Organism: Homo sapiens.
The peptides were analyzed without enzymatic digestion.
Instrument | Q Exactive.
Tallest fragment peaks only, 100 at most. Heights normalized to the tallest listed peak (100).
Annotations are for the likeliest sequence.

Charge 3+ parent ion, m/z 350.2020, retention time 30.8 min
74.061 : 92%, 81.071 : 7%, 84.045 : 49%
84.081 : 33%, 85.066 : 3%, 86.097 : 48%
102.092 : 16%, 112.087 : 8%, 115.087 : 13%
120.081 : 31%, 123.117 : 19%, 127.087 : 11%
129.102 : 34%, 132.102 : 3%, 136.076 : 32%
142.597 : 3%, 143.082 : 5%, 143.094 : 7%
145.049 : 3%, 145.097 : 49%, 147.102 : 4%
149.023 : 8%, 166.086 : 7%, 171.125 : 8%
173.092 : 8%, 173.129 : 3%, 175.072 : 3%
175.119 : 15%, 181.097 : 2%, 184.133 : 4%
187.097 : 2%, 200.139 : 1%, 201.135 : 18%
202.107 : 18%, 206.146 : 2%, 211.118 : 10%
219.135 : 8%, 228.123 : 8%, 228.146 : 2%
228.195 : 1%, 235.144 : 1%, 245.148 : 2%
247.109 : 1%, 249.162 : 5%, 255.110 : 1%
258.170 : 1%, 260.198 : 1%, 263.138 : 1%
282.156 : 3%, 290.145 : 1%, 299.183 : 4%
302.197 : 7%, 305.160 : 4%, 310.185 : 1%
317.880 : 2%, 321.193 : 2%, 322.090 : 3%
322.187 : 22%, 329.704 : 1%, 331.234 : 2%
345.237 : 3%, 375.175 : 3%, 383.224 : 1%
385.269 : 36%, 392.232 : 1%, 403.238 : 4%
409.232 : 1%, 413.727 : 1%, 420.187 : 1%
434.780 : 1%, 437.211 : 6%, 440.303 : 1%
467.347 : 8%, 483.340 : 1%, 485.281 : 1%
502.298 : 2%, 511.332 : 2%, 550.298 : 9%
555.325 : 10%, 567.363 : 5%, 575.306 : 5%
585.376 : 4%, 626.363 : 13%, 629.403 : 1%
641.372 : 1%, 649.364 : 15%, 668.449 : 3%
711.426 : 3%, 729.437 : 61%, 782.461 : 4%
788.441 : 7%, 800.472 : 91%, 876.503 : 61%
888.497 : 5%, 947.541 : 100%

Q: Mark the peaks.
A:
- 74.06: a1
- 86.10: immonium L/I
- 112.09: immonium R-NH3
- 115.09: int AA-CO
- 120.08: immonium F
- 143.08: int AA
- 145.10: a2
- 166.09: y1
- 173.09: b2
- 228.15: int AR
- 299.18: int AAR
- 305.16: y2-NH3
- 322.19: y2
- 403.24: y6++
- 420.19: y3-NH3
- 437.21: y3
- 550.30: y4
- 649.36: y5
- 788.44: y6-NH3
- 876.50: y7
- 947.54: y8

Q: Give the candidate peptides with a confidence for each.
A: TAARVIDRF [very high, 99%]

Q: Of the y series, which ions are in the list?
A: y1, y2, y3, y4, y5, y6, y7 and y8.

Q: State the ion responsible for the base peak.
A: m/z 947.541 is due to y8, that is, the last 8 residues (AARVIDRF), charge 1+.

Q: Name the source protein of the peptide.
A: Protein AATF (AATF, Q9NY61), residues 32 to 40.

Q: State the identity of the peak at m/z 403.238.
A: m/z 403.238 = y6++; the last 6 residues (RVIDRF), charge 2+.